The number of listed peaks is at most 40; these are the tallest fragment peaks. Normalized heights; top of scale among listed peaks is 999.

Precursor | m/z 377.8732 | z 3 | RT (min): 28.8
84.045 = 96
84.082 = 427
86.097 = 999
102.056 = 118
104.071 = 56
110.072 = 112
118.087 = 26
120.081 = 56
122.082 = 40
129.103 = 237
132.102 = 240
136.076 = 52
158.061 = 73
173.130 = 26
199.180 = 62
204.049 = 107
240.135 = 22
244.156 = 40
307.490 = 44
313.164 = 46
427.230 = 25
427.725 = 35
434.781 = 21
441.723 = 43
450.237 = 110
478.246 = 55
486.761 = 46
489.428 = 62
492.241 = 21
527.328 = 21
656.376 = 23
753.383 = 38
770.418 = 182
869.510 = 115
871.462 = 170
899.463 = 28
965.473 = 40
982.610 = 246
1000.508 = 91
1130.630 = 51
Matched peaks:
84.045	imm(E-18)
84.082	imm(K-17)
86.097	imm(L/I)
102.056	imm(E)
132.102	y1
441.723	b7-17(2+)
450.237	b7(2+)
492.241	b8-17(2+)
527.328	b4
656.376	b5
753.383	b6-17
770.418	b6
871.462	a7
899.463	b7
1000.508	b8
Rank 1: KLREENETL - very high, 98%
Modified residues: none | Calculated mass: 1130.5932 Da | Mass error: +4.1 ppm | Share of listed intensity explained: 61% | Protein match: Microtubule cross-linking factor 3 (MTCL3, Q5TF21) | Position in protein: 358-366

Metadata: Sample from Homo sapiens. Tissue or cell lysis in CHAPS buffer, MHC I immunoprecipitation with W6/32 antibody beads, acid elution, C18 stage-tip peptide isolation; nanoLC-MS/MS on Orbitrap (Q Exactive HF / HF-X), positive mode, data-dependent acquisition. Experimental condition: extract: MHC class I immunoprecipitated peptides. Which protease was used? None; the peptides were measured undigested.